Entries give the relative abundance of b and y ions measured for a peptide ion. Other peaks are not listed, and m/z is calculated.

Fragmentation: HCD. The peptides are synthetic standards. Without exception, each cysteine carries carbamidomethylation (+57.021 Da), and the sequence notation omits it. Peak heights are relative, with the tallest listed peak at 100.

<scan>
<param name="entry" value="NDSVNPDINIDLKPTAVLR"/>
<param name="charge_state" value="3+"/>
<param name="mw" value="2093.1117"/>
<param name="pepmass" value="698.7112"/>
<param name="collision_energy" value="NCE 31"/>
<m_z>230.077 288.203 317.109 328.708 387.271 416.178 458.309 530.221 559.356 563.353 620.375 627.273 656.409 676.917 782.956 839.978 855.384 889.512 897.588 933.028 1012.615 1197.538 1239.742 1467.853</m_z>
<i>83 17 36 2 15 14 2 13 3 4 23 6 89 18 100 26 5 5 25 4 34 25 13 5</i>
<ion>"b2" "y2" "b3" "y6²⁺" "y3" "b4" "y4" "b5" "y5" "y10²⁺" "y11²⁺" "b6" "y6" "y12²⁺" "y14²⁺" "y15²⁺" "b8" "y16²⁺" "y8" "y17²⁺" "y9" "b11" "y11" "y13"</ion>
</scan>

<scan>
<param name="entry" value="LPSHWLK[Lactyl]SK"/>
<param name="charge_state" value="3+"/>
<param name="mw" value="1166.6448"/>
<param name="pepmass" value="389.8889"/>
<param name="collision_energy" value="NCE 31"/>
<m_z>147.113 211.144 234.145 298.176 311.161 367.216 434.261 435.745 479.261 511.277 527.788 547.345 621.314 733.424 870.483 957.515</m_z>
<i>25 4 18 3 4 2 23 56 38 2 100 22 3 39 9 10</i>
<ion>"y1" "b2" "y2" "b3" "b5²⁺" "y5²⁺" "y3" "y6²⁺" "y7²⁺" "b8²⁺" "y8²⁺" "y4" "b5" "y5" "y6" "y7"</ion>
</scan>

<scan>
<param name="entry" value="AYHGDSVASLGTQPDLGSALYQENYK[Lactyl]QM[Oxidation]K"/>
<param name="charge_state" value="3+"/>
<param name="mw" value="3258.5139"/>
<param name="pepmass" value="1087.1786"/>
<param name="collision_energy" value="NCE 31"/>
<m_z>147.113 294.148 372.167 422.207 450.218 501.238 580.273 622.323 660.300 716.842 730.315 752.361 785.386 880.930 899.429 986.970 1001.469 1028.472 1050.999 1052.503 1058.490 1156.530 1159.538 1181.053 1319.594 1319.606 1384.649 1432.678 1444.685 1503.715 1590.747 1647.768</m_z>
<i>100 53 8 52 6 15 2 62 38 24 12 4 71 6 65 72 28 84 13 4 3 70 9 11 74 74 24 27 14 13 16 43</i>
<ion>"y1" "y2" "b3" "y3" "y6²⁺" "b10²⁺" "b12²⁺" "y4" "y9²⁺" "y10²⁺" "b7" "y11²⁺" "y5" "y14²⁺" "y6" "y16²⁺" "b10" "y7" "y17²⁺" "b21²⁺" "b11" "y8" "b12" "b23²⁺" "y9" "b25²⁺" "b14" "y10" "y26²⁺" "y11" "y12" "y13"</ion>
</scan>

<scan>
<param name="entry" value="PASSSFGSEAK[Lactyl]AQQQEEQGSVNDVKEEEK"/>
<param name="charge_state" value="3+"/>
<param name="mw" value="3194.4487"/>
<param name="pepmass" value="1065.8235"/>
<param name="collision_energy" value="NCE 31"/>
<m_z>147.113 169.097 256.129 276.155 343.161 381.206 405.198 430.193 534.241 545.275 561.259 577.262 588.791 596.778 617.302 634.283 660.807 662.336 681.331 724.836 745.852 761.404 788.866 810.373 850.358 853.387 876.431 921.395 938.432 990.474 1002.461 1010.448 1037.980 1053.964 1089.542 1103.498 1121.511 1138.038 1173.556 1176.574 1192.548 1218.033 1233.596 1238.078 1281.594 1310.104 1320.607 1361.654 1383.639 1427.155 1470.671 1490.697 1514.187 1549.705 1619.740 1747.798 1834.809 1875.857</m_z>
<i>35 86 74 29 47 7 19 34 63 11 9 27 8 6 42 8 3 61 12 22 13 40 4 42 31 19 10 37 44 72 63 13 56 8 20 26 51 21 26 26 16 1 48 16 17 100 13 18 63 32 25 19 33 32 6 7 4 3</i>
<ion>"y1" "b2" "b3" "y2" "b4" "y6²⁺" "y3" "b5" "y4" "y9²⁺" "b11²⁺" "b6" "y10²⁺" "b12²⁺" "y11²⁺" "b7" "b13²⁺" "y5" "y12²⁺" "b14²⁺" "y13²⁺" "y6" "b15²⁺" "y14²⁺" "b9" "b16²⁺" "y7" "b10" "y16²⁺" "y8" "y17²⁺" "b19²⁺" "y18²⁺" "b20²⁺" "y9" "b21²⁺" "b11" "y19²⁺" "y20²⁺" "y10" "b12" "b23²⁺" "y11" "y21²⁺" "y22²⁺" "y23²⁺" "b13" "y12" "y24²⁺" "y25²⁺" "y26²⁺" "y13" "y27²⁺" "y28²⁺" "y14" "y15" "b17" "y16"</ion>
</scan>

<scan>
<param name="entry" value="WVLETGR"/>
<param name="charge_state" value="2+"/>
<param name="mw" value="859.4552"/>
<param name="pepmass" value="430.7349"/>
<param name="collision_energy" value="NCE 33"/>
<m_z>175.119 232.140 286.155 333.188 462.231 575.315 674.383</m_z>
<i>37 4 13 25 22 100 40</i>
<ion>"y1" "y2" "b2" "y3" "y4" "y5" "y6"</ion>
</scan>

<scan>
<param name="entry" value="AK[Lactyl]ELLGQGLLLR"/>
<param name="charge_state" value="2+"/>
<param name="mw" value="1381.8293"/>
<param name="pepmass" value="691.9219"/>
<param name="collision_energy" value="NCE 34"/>
<m_z>175.119 272.160 288.203 401.203 401.287 514.287 514.371 571.393 627.371 699.451 756.473 869.557 982.641 1095.641 1111.683</m_z>
<i>17 52 6 58 7 12 2 15 2 9 100 61 46 1 84</i>
<ion>"y1" "b2" "y2" "b3" "y3" "b4" "y4" "y5" "b5" "y6" "y7" "y8" "y9" "b10" "y10"</ion>
</scan>

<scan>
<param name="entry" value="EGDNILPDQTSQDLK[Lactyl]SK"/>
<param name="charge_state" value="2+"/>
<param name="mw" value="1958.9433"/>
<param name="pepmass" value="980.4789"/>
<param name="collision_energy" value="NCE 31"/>
<m_z>147.113 234.145 302.098 416.141 434.261 529.225 547.345 642.309 659.828 662.372 716.370 790.430 877.463 887.447 978.510 1106.569 1221.596 1318.649 1431.733 1658.859</m_z>
<i>8 12 2 18 13 45 16 24 12 4 11 7 2 1 7 5 7 100 25 1</i>
<ion>"y1" "y2" "b3" "b4" "y3" "b5" "y4" "b6" "y11²⁺" "y5" "y12²⁺" "y6" "y7" "y15²⁺" "y8" "y9" "y10" "y11" "y12" "y14"</ion>
</scan>

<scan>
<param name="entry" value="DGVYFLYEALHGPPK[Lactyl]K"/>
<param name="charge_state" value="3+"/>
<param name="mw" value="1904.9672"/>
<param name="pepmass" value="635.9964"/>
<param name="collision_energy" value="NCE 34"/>
<m_z>147.113 173.056 272.124 347.229 368.211 424.753 435.187 444.282 460.272 524.793 541.334 598.356 606.325 662.867 735.415 736.401 817.932 848.499 919.536 1048.579 1211.642 1324.726 1471.794</m_z>
<i>25 28 74 12 16 4 7 18 8 7 81 100 45 33 66 42 13 19 38 42 61 26 3</i>
<ion>"y1" "b2" "b3" "y2" "y6²⁺" "y7²⁺" "b4" "y3" "y8²⁺" "y9²⁺" "y4" "y5" "y10²⁺" "y11²⁺" "y6" "y12²⁺" "y13²⁺" "y7" "y8" "y9" "y10" "y11" "y12"</ion>
</scan>

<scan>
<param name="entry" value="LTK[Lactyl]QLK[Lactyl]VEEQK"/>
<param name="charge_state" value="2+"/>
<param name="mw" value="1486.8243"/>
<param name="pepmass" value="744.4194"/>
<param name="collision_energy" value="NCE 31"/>
<m_z>147.113 215.139 275.171 404.214 415.255 428.761 478.295 533.257 537.295 543.314 607.337 632.325 637.354 656.398 671.367 687.877 832.441 856.514 945.525 955.582 1073.584 1213.667 1273.700 1341.726 1374.747</m_z>
<i>41 32 38 25 19 1 1 78 7 32 1 68 43 13 14 9 100 9 85 4 73 1 34 2 5</i>
<ion>"y1" "b2" "y2" "y3" "b3" "b6²⁺" "b7²⁺" "y4" "y8²⁺" "b4" "b9²⁺" "y5" "y9²⁺" "b5" "b10²⁺" "y10²⁺" "y6" "b6" "y7" "b7" "y8" "b9" "y9" "b10" "y10"</ion>
</scan>

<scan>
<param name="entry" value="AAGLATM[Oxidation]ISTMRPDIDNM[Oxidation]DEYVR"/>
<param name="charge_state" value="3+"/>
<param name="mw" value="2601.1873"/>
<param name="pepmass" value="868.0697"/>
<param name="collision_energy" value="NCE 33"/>
<m_z>143.081 175.119 200.103 313.187 384.224 437.251 485.272 566.293 769.849 835.369 885.893 929.409 942.399 985.951 1018.958 1059.469 1109.993 1145.511 1170.510 1382.589</m_z>
<i>33 35 100 42 12 11 4 33 5 8 14 59 24 44 10 22 27 33 17 12</i>
<ion>"b2" "y1" "b3" "b4" "b5" "y3" "b6" "y4" "y12²⁺" "y13²⁺" "y14²⁺" "y15²⁺" "y7" "y16²⁺" "b19²⁺" "y17²⁺" "y18²⁺" "y19²⁺" "y9" "y11"</ion>
</scan>

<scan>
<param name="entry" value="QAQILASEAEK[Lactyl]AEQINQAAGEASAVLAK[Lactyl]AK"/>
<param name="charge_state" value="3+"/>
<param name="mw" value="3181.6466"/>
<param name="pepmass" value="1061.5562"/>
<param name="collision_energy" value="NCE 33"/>
<m_z>147.113 200.103 218.150 328.162 418.266 441.246 489.303 554.330 602.387 621.322 625.367 701.456 772.493 841.441 859.525 930.562 1041.521 1059.604 1116.626 1162.572 1187.663 1241.637 1258.700 1279.651 1312.674 1347.683 1386.759 1441.717 1500.802</m_z>
<i>25 15 23 40 49 27 35 22 47 10 17 25 18 14 49 49 27 59 100 10 78 25 53 34 20 22 12 13 39</i>
<ion>"y1" "b2" "y2" "b3" "y3" "b4" "y4" "b5" "y5" "b11²⁺" "b6" "y6" "y7" "b8" "y8" "y9" "b10" "y10" "y11" "b22²⁺" "y12" "b11" "y13" "y24²⁺" "b12" "b26²⁺" "y14" "b13" "y15"</ion>
</scan>

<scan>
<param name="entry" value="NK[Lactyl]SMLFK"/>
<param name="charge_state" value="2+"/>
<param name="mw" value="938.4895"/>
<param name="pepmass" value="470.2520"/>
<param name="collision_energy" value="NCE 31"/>
<m_z>147.113 294.181 315.166 402.198 407.265 413.231 533.239 538.306 625.338 646.323 793.391 825.454</m_z>
<i>76 76 59 8 29 14 4 17 100 3 1 19</i>
<ion>"y1" "y2" "b2" "b3" "y3" "y6²⁺" "b4" "y4" "y5" "b5" "b6" "y6"</ion>
</scan>

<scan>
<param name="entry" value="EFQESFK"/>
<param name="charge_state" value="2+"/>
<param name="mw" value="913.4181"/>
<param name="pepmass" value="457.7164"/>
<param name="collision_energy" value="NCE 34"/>
<m_z>147.113 255.632 277.118 294.181 381.213 405.177 510.256 638.314 785.383</m_z>
<i>100 5 5 44 67 4 49 38 8</i>
<ion>"y1" "y4²⁺" "b2" "y2" "y3" "b3" "y4" "y5" "y6"</ion>
</scan>